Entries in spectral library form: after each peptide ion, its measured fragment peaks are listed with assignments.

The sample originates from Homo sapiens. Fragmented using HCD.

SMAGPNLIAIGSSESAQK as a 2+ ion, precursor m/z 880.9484
101.071 39 Imm-Q
115.087 36
120.081 92
129.102 152 y1-H2O
130.087 108 y1-NH3
143.082 112
147.113 177 y1
191.085 97 a2
212.104 161 int(PN)
219.080 165 b2
244.166 100
258.146 71 y2-NH3
265.228 37
269.125 39 int(GPN)
275.172 36 y2
283.238 324
290.117 34 b3
325.188 109 int(PNL)
354.216 33
382.208 93 int(GPNL)
408.226 35
433.242 134 y4
436.219 86
438.272 73 int(PNLI)
453.244 107
495.294 33
521.311 36
538.333 43
540.226 34 b6-H2O
541.210 136 b6-NH3
549.308 37
566.332 93
626.300 37
636.276 43
649.319 37 y6
653.306 153 b7-H2O
654.300 89
671.318 170 b7
707.877 100 y14(2+)
708.384 135 y14(2+) M+1
736.348 161 y7
767.376 34 b8-NH3
771.898 99
772.405 109
784.403 80 b8
793.370 804 y8
837.424 78 y17(2+)
838.409 31 b9-NH3
855.440 93 b9
872.439 33 prec-NH3(2+)
906.287 31
906.452 421 y9
959.487 40 y10-H2O
960.458 32 y10-NH3
977.490 999 y10
1090.575 598 y11
1129.535 65
1131.550 38
1203.645 73
1204.658 83
1318.689 38
1414.747 92 y14
1471.759 74
1478.741 42
Estimated confidence: near certain

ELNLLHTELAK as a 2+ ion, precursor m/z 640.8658
110.072 109 Imm-H
120.081 62
128.790 29
129.067 52
129.103 457 y1-H2O
130.087 253 y1-NH3
136.077 333
136.085 35
141.066 46
147.113 242 y1
155.118 45
197.130 309
197.166 37
200.141 211 y2-H2O
215.140 652 a2
218.152 214 y2
225.124 374 b2-H2O
228.135 116 int(LN)
233.130 76
233.682 37
234.133 85
239.113 45
243.135 101 b2
244.167 50
251.153 57 int(LH)
261.124 76
262.127 88
281.106 49
294.954 93
312.767 43
331.236 114 y3
339.168 999 b3-H2O
350.150 55 int(HTE-H2O)
357.180 388 b3
368.161 88 int(HTE)
376.153 294
377.157 349
424.258 83
425.243 61
442.269 57 y4-H2O
449.236 49
452.253 105 b4-H2O
460.281 174 y4
470.264 100 b4
481.243 116 int(LHTE)
513.122 59
534.269 64
540.221 63
541.225 223
552.280 249
561.330 398 y5
594.324 115
612.292 200
631.866 102 prec-H2O(2+)
647.358 62
680.377 218 y6-H2O
698.389 874 y6
811.472 731 y7
821.455 118 b7
924.559 186 y8
932.482 200 b8-H2O
1038.605 304 y9
1045.590 79 b9-H2O
1116.604 72 b10-H2O
Estimated confidence: near certain

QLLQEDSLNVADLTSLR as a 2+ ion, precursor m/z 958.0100
120.081 103
133.043 76
136.075 240
175.119 84 y1
197.128 331 int(LT-H2O)
201.123 64 int(SL)
214.155 613 a2
215.139 87 int(LT)
224.139 209 b2-H2O
225.124 65 b2-NH3
242.150 999 b2
258.109 235 int(QE)
270.144 89
276.134 100
282.181 66
286.104 90
337.225 87 b3-H2O
338.207 322 b3-NH3
355.234 571 b3
373.135 92 int(QED)
373.217 94
375.234 225 y3
379.238 110
416.219 67
465.281 68 b4-H2O
466.268 122 b4-NH3
474.265 72
476.280 286 y4
480.287 110
483.291 90 b4
486.223 64 int(LQED)
524.283 67
579.273 95
589.365 568 y5
595.311 248 b5-NH3
704.394 294 y6
727.744 65
771.894 73 y14-H2O(2+)
775.433 682 y7
779.365 99
797.369 72 b7-NH3
874.498 322 y8
940.490 66
940.992 86
949.004 925 prec-H2O(2+)
971.513 77 y9-NH3
988.540 697 y9
991.571 109
1005.275 71
1009.468 86
1041.528 92 b9
1101.630 250 y10
1123.562 76 b10-NH3
1188.662 432 y11
1287.643 69
1303.684 668 y12
1354.716 194
1414.725 85 y13-H2O
1432.727 819 y13
1543.757 116 y14-NH3
1544.767 181 y14-NH3 M+1
1560.805 458 y14
1561.789 418
1673.880 406 y15
Estimated confidence: near certain